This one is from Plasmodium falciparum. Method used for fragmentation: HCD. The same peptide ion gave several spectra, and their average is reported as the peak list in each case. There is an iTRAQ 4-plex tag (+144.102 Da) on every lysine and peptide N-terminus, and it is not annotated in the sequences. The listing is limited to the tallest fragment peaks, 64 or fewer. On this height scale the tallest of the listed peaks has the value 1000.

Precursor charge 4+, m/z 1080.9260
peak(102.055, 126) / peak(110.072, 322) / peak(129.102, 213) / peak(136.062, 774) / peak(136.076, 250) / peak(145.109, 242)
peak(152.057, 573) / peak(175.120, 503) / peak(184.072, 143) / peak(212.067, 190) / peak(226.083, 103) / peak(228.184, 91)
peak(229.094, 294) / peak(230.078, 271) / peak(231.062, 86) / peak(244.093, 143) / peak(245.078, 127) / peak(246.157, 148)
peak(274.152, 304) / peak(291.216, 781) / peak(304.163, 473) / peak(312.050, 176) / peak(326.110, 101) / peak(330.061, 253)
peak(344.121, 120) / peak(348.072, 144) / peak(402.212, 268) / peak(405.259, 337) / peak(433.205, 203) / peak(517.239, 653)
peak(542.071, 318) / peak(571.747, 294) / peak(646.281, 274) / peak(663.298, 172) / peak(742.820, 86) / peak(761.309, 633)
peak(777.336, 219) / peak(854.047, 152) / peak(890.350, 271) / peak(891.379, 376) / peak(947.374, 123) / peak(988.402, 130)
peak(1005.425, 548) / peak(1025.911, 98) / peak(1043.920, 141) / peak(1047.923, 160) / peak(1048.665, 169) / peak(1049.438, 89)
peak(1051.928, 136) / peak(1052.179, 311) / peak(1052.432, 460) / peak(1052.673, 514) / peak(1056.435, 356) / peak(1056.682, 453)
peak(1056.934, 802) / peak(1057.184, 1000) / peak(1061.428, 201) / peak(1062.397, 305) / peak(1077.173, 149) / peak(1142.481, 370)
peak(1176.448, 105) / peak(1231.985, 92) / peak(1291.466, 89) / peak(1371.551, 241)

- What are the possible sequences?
  EQDEDEGDNDEEDKNS(ph)NNNYNLNDHNNNTEEER
How sure: 0.90
Alternatives: EQDEDEGDNDEEDKNSNNNY(ph)NLNDHNNNTEEER [0.05]
Same sequence; the site is what is uncertain.

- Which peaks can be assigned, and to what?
  102.055 Imm-E; 110.072 Imm-H; 136.076 Imm-Y; 145.109 tag ion; 175.120 y1+; 229.094 int(NN); 230.078 int(DN); 244.093 int(QD); 245.078 int(DE); 246.157 a1+; 274.152 b1+; 304.163 y2+; 402.212 b2+; 433.205 y3+; 517.239 b3+; 571.747 y9++; 646.281 b4+; 663.298 y5+; 742.820 y12++; 761.309 b5+; 777.336 y6+; 890.350 b6+; 891.379 y7+; 947.374 b7+; 988.402 y8-NH3+; 1005.425 y8+; 1025.911 b15++; 1043.920 y17-NH3++; 1052.432 y17++; 1056.435 parent-H3PO4++++; 1056.682 parent-H3PO4++++ M+1; 1056.934 parent-H3PO4++++ M+2; 1057.184 parent-H3PO4++++ M+3; 1062.397 b8+; 1142.481 y9+; 1176.448 b9+; 1291.466 b10+; 1371.551 y11+

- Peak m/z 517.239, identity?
  The annotation at m/z 517.239 is b3+, which stands for the first 3 residues (EQD), charge 1+.

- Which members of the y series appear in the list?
  y1, y2, y3, y5, y6, y7, y8, y9, y11, y12 and y17.

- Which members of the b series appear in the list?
  b1, b2, b3, b4, b5, b6, b7, b8, b9, b10 and b15.